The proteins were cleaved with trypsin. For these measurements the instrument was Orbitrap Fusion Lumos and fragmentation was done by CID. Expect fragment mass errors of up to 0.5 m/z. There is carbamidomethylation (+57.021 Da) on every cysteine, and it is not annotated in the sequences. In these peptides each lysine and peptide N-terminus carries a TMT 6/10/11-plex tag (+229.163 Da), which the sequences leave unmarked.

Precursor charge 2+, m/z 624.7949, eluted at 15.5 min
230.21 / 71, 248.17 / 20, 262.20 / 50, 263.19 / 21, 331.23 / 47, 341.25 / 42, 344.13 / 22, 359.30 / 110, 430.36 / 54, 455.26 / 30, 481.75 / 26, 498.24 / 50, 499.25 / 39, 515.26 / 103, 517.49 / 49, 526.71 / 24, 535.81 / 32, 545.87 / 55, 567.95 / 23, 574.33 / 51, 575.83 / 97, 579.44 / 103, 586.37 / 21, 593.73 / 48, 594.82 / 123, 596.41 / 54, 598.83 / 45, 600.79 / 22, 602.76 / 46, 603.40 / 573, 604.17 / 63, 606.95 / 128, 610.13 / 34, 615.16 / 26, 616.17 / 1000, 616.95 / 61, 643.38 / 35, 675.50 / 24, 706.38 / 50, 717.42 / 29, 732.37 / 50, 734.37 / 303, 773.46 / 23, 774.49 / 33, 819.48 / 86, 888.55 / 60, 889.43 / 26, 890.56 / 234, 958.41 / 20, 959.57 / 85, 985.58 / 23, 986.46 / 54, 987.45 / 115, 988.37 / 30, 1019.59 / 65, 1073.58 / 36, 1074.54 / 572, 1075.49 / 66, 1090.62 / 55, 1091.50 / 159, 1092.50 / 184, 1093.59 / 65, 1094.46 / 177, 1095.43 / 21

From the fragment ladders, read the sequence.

Precursor m/z 624.7949, charge 2+, neutral mass 1247.575 Da.

y series | from C-terminus | start H2O + H+ (19.018):
y(n) 515.26: +496.24 = unidentified residues
y(n) 675.50: +160.24 = C(+57.02)
y(n) 732.37: +56.87 = G
y(n) 819.48: +87.11 = S
y(n) 890.56: +71.08 = A
Intact peptide (MH+) less the final y ion: 358.02 = E with the terminal +229.16

Starting from a proton (1.007), the b series reads from the N-terminus:
b1 359.30: +358.29 = E with the terminal +229.16
b2 430.36: +71.06 = A
b3 517.49: +87.13 = S
b4 574.33: +56.84 = G
b5 734.37: +160.04 = C(+57.02)
b7 888.55: +154.18 = maybe G + P; order not shown
b8 959.57: +71.02 = A
b9 1074.54: +114.97 = D
Subtract the last b ion from the whole peptide (MH+, less water): 156.03 = R

What the steps support is EASGC[154.18 Da]ADR; they leave the rest open.

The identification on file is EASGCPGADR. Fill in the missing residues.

PG accounts for the 154.18 gap (calc. 154.074).
The peptide's calculated mass is 1247.577 Da.

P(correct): 0.99
Fragment annotation:
precursor-H2O 2+: 616.17
b9: 1074.54
b5: 734.37
y9: 890.56
b1: 359.30
y5: 515.26
y8: 819.48
b8: 959.57
b9 isotope: 1075.49
b7: 888.55
b2: 430.36
b4: 574.33
y7: 732.37
b3: 517.49
a1: 331.23
b7 isotope: 889.43
y6: 675.50